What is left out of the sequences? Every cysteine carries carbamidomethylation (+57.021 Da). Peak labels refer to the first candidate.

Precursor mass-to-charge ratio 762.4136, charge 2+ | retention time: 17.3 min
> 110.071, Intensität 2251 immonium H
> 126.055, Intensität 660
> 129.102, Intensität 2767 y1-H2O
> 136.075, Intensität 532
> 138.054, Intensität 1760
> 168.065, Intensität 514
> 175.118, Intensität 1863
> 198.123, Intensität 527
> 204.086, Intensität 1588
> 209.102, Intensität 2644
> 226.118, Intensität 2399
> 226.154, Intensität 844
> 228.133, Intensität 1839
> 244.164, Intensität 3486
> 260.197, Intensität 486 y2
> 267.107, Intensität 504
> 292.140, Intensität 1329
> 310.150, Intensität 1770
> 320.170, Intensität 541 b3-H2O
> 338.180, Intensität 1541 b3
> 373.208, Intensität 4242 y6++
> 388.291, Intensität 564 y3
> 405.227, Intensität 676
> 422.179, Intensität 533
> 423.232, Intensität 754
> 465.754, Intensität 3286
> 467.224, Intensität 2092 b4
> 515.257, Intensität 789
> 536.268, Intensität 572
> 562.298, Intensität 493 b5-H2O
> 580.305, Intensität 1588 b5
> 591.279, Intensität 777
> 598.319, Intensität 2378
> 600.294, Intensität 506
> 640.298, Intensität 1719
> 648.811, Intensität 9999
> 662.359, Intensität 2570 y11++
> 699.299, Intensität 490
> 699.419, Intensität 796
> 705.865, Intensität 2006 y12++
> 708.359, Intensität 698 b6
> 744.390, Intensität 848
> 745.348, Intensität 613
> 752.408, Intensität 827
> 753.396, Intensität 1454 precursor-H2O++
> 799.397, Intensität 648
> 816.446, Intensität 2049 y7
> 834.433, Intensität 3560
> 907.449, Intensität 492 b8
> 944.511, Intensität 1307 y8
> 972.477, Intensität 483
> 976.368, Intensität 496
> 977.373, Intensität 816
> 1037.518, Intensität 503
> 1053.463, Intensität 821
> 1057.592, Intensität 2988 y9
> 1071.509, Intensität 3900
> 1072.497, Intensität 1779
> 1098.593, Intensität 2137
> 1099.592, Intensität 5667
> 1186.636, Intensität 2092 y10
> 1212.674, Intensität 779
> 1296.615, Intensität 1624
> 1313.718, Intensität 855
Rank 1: ISHELQAQNDKIK - almost certain
Formula: C65H110N20O22
Monoisotopic mass: 1522.8104 Da
Mass error: +1.5 ppm
Explained intensity: 31%
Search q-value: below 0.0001
Source protein: AAA+ ATPase domain-containing protein (100115023, A0A7M7GEU2)
Protein positions: 50-62
Observed mass: 1522.813 Da
Residues the ladder does not order: N9-D10, I12-K13

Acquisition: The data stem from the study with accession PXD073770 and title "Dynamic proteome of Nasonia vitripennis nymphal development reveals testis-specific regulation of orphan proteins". Organism(s): Nasonia vitripennis. Proteins were digested with trypsin. The mass spectrometer used for acquisition was Q Exactive HF.